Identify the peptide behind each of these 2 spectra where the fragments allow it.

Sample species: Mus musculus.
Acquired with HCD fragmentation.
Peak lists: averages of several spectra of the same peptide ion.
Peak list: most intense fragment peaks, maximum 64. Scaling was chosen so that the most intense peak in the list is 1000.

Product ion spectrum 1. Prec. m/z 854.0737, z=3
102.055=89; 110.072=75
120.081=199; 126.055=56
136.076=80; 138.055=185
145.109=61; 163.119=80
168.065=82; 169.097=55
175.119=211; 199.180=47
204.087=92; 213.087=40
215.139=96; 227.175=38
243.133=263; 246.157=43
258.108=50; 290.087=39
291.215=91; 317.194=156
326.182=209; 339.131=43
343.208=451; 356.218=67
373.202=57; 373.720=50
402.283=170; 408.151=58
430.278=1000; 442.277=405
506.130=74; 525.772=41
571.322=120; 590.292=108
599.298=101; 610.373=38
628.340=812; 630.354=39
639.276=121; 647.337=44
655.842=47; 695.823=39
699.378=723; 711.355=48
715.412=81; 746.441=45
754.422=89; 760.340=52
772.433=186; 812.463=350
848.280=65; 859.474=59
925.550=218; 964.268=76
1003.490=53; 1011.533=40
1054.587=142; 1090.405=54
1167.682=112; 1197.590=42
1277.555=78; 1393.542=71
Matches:
* (+144.10)-TALPTSGSS(+79.97)T(+79.97)GELELLAGEVPAR	0.70
* (+144.10)-TALPTSGS(+79.97)S(+79.97)TGELELLAGEVPAR	0.20
* (+144.10)-TALPTSGS(+79.97)ST(+79.97)GELELLAGEVPAR	0.05
Peaks accounted for, assuming the first: b(3) (430.278); y(6) (628.340); y(7) (699.378); y(3) (343.208); y(4) (442.277); y(8) (812.463); int(EL) (243.133); y(9) (925.550); y(1) (175.119); y(3)-NH3 (326.182); b(7) (772.433); a(3) (402.283); b(2) (317.194); y(10) (1054.587); y(5) (571.322); y(11) (1167.682); int(EL-CO) (215.139); b(7)-H2O (754.422); immonium E (102.055); b(6) (715.412); b(12) (1393.542); int(LEL) (356.218); intact tag (145.109); int(PA) (169.097); int(AGE) (258.108); int(LL-CO) (199.180); b(1) (246.157); b(5)-H2O (610.373); int(LL) (227.175)

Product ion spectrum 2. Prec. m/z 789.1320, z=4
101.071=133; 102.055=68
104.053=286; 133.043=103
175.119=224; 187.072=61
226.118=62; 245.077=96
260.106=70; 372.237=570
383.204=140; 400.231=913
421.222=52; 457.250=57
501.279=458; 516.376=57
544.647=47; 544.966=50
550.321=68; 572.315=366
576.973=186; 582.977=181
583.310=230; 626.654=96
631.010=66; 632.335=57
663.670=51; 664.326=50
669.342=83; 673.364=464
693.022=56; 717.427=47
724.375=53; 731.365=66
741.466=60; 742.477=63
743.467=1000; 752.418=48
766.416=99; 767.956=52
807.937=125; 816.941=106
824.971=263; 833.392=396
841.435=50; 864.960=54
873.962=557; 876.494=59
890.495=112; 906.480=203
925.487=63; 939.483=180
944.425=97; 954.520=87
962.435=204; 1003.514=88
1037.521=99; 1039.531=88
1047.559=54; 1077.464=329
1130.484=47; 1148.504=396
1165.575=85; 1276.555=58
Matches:
* (+144.10)-VK(+144.10)S(+79.97)GTPPRPGSVTNMQADEC(+57.02)TATPQR	0.55
* (+144.10)-VK(+144.10)SGT(+79.97)PPRPGSVTNMQADEC(+57.02)TATPQR	0.40
Peaks accounted for, assuming the first: b(5)-H3PO4 (743.467); y(3) (400.231); b(5)-H3PO4 2+ (372.237); b(14) 2+ (873.962); y(6) (673.364); y(4) (501.279); y(10) (1148.504); y(7) (833.392); y(5) (572.315); y(9) (1077.464); immonium M (104.053); b(14)-H3PO4 2+ (824.971); b(14) 3+ M+1 (583.310); y(1) (175.119); y(8) (962.435); b(14) 3+ (582.977); b(15) 2+ (939.483); y(3)-NH3 (383.204); immonium Q (101.071); b(13)-H2O 2+ (807.937); b(15)-H3PO4 2+ (890.495); b(13) 2+ (816.941); immonium C(cam) (133.043); b(12) 2+ (766.416); y(8)-H2O (944.425); int(DE) (245.077); b(15) 3+ (626.654); b(16) 2+ (1003.514); b(16)-H3PO4 2+ (954.520); b(16) 3+ (669.342); int(MQ) (260.106); immonium E (102.055); b(18) 3+ (731.365); int(PQ) (226.118); int(AD) (187.072); y(11) (1276.555); b(2) (516.376); b(17) 3+ (693.022); b(14)-H2O 2+ (864.960); b(18)-H3PO4 2+ (1047.559); b(13)-H3PO4 2+ (767.956); b(5) 2+ (421.222); b(5) (841.435); b(13) 3+ (544.966); b(12)-H3PO4 2+ (717.427); y(10)-H2O (1130.484)